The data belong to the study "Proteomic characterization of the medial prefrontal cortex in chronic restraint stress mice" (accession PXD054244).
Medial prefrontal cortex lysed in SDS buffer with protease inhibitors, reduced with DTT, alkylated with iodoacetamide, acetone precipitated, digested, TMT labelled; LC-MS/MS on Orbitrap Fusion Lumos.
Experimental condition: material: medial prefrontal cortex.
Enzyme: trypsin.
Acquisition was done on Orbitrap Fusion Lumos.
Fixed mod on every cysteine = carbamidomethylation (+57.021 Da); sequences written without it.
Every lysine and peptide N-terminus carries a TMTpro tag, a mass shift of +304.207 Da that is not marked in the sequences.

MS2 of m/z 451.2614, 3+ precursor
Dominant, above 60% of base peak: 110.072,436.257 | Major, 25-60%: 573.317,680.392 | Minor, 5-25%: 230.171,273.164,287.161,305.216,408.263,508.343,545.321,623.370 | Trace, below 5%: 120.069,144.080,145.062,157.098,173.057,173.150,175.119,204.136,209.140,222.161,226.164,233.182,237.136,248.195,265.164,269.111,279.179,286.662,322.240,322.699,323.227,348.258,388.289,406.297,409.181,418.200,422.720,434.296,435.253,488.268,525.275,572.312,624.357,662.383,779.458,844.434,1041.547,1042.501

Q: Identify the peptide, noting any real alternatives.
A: MHVGDGK
Conf.: very strong
Could also be: none close

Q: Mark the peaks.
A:
ion	m/z
Imm-H	110.072
int(GD-CO)	145.062
int(VG)	157.098
int(GD)	173.057
int(HV-CO)	209.140
y1++	226.164
int(HV)	237.136
b2++	287.161
intact tag	305.216
a1	408.263
int(HVGD)	409.181
b5++	422.720
y1-NH3	434.296
b1	436.257
y2	508.343
a2	545.321
b2	573.317
y3	623.370
y4-H2O	662.383
y4	680.392
y5	779.458
b5	844.434

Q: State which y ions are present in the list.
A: y1, y2, y3, y4 and y5.

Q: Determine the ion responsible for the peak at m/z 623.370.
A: The ion y3 accounts for m/z 623.370: the last 3 residues (DGK), charge 1+.

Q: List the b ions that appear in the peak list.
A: b1, b2 and b5.

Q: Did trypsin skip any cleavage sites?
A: No, none.